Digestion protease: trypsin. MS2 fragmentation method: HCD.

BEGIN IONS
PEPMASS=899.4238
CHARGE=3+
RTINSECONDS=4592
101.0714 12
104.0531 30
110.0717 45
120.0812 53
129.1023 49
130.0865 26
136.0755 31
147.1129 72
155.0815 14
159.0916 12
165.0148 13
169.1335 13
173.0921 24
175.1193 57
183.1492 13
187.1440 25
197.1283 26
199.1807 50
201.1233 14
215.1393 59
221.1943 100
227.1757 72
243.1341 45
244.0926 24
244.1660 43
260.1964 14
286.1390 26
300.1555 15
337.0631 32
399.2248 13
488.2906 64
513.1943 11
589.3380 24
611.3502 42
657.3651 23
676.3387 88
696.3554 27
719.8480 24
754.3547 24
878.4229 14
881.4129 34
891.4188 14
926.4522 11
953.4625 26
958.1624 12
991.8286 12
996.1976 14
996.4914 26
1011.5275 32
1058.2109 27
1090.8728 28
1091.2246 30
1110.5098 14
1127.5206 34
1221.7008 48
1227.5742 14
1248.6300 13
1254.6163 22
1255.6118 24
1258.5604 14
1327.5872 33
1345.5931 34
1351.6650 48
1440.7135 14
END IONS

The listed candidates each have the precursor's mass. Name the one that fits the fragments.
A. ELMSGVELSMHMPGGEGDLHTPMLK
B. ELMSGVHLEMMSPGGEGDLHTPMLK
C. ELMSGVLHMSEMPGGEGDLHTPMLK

Answer: B (ELMSGVHLEMMSPGGEGDLHTPMLK). b and y ions that find a matching peak: 11 for A, 16 for B and 11 for C.

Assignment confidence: firm
Labelled peaks:
m/z 104.0531: imm. M
m/z 110.0717: imm. H
m/z 129.1023: y1-H2O
m/z 130.0865: y1-NH3
m/z 147.1129: y1
m/z 215.1393: a2
m/z 243.1341: b2
m/z 244.0926: internal GGE
m/z 260.1964: y2
m/z 286.1390: internal GDL
m/z 488.2906: y4
m/z 513.1943: internal PGGEGD
m/z 589.3380: y5
m/z 676.3387: y13²⁺
m/z 719.8480: y14²⁺
m/z 754.3547: b7
m/z 996.4914: b9
m/z 1011.5275: y9
m/z 1127.5206: b10
m/z 1227.5742: y23²⁺
m/z 1254.6163: y12
m/z 1255.6118: y12 13C
m/z 1258.5604: b11
m/z 1327.5872: b12-H2O
m/z 1345.5931: b12
m/z 1351.6650: y13